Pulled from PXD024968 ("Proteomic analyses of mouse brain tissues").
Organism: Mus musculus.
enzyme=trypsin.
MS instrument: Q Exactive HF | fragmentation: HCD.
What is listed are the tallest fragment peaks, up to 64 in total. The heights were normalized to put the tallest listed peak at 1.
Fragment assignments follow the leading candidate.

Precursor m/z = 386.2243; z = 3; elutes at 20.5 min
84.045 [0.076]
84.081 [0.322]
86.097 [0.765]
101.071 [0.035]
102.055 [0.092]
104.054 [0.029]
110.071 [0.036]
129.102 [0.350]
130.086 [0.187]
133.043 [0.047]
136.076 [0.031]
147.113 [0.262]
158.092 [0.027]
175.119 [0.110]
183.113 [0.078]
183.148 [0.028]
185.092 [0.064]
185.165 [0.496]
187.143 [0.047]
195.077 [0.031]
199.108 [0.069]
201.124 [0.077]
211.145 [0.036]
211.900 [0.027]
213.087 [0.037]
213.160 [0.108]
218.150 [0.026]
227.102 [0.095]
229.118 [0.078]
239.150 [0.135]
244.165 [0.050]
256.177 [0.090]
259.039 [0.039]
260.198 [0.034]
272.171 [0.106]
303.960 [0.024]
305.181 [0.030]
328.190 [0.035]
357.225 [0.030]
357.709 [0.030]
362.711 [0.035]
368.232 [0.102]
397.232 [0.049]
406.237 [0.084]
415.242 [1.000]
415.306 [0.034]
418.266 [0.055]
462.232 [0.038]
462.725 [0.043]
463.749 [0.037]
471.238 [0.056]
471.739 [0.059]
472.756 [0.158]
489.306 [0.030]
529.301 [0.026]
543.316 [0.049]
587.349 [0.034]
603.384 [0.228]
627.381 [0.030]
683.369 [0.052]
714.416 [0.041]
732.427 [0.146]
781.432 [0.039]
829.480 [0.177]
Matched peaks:
- 147.113: y(1)
- 260.198: y(2)
- 418.266: y(4)
- 603.384: y(6)
- 732.427: y(7)
- 829.480: y(8)
- 415.242: y(8)²⁺
- 472.756: y(9)²⁺
- 529.301: y(10)²⁺
- 213.160: b(2)
- 328.190: b(3)
- 129.102: y(1)-H2O
- 130.086: y(1)-NH3
- 201.124: y(4)-NH3²⁺
- 714.416: y(7)-H2O
- 357.709: y(7)-H2O²⁺
- 406.237: y(8)-H2O²⁺
- 463.749: y(9)-H2O²⁺
- 185.165: a(2)
- 185.092: int. DP-CO
- 199.108: int. PE-CO
- 213.087: int. DP
- 227.102: int. PE
- 229.118: int. LD
- 84.045: imm E-H2O
- 84.081: imm K-NH3
- 86.097: imm L/I
- 102.055: imm E
Hits:
1. VLDPEGKGTIK | secure, 99%
PTMs: none
Formula: C51H89N13O17
Theoretical neutral mass: 1155.6499 Da
Explained intensity: 75%
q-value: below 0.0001
Measured neutral mass: 1155.651 Da
Residues whose order the peaks leave open: G6-K7, G8-T9